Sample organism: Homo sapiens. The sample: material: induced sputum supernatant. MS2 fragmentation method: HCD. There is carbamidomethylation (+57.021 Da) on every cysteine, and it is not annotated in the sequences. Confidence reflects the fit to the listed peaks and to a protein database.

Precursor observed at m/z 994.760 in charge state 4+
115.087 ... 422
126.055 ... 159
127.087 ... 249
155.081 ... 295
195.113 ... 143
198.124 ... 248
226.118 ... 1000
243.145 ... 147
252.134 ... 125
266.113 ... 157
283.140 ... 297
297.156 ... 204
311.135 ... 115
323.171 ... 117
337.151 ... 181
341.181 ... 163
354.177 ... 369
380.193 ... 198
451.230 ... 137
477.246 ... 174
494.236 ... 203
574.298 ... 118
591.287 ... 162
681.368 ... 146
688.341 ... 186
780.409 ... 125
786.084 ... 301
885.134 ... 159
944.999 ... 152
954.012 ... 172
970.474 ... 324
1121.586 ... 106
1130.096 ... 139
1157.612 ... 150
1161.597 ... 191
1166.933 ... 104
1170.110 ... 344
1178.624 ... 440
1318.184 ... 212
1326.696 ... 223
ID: PQGPPPPAGGNPQQPQAPPAGQPQGPPRPPQGGRPSRPPQ as its M+1 isotope [moderate, 65%]; or PQGPPPPAGGNPQQ(+0.98)PQAPPAGQPQGPPRPPQGGRPSRPPQ [very weak, 10%]; or PQGPPPPAGGNPQ(+0.98)QPQAPPAGQPQGPPRPPQGGRPSRPPQ [very weak, 10%]
Fragment matches (best match):
115.087 ... 422 n/a
126.055 ... 159 n/a
127.087 ... 249 internal GP-CO
155.081 ... 295 internal GP
195.113 ... 143 internal PP
198.124 ... 248 a2
226.118 ... 1000 b2
243.145 ... 147 n/a
252.134 ... 125 internal GPP
266.113 ... 157 b3-NH3
283.140 ... 297 b3
297.156 ... 204 internal PQA
311.135 ... 115 n/a
323.171 ... 117 y3-H2O
337.151 ... 181 n/a
341.181 ... 163 y3
354.177 ... 369 internal PQQ
380.193 ... 198 b4
451.230 ... 137 internal PQQP
477.246 ... 174 b5
494.236 ... 203 internal PPAGGN
574.298 ... 118 b6
591.287 ... 162 n/a
681.368 ... 146 y6
688.341 ... 186 n/a
780.409 ... 125 n/a
786.084 ... 301 y23+++
885.134 ... 159 n/a
944.999 ... 152 y18-NH3++
954.012 ... 172 n/a
970.474 ... 324 b11
1121.586 ... 106 y22-NH3++
1130.096 ... 139 y22++
1157.612 ... 150 n/a
1161.597 ... 191 n/a
1166.933 ... 104 y35+++
1170.110 ... 344 y23-NH3++
1178.624 ... 440 y23++
1318.184 ... 212 y26-NH3++
1326.696 ... 223 y26++